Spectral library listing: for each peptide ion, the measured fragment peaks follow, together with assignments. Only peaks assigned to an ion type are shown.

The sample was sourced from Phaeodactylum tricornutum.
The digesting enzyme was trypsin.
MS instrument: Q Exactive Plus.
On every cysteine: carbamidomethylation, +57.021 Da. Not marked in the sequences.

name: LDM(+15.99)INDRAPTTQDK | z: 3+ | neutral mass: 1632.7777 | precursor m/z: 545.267
Product m/z  Abund  annotation
1145.546  5  y(10)
760.852  13  y(13) 2+
728.852  20  y(13)-CH4SO 2+
703.338  15  y(12) 2+
689.344  8  y(6)
671.337  21  y(6)-H2O
629.821  15  y(11) 2+
573.277  17  y(10) 2+
376.152  6  b(3)
373.168  5  y(3)-NH3
262.139  19  y(2)
229.117  14  b(2)
201.123  15  a(2)
147.113  37  y(1)
130.086  42  y(1)-NH3
129.102  100  y(1)-H2O
Conf.: 99%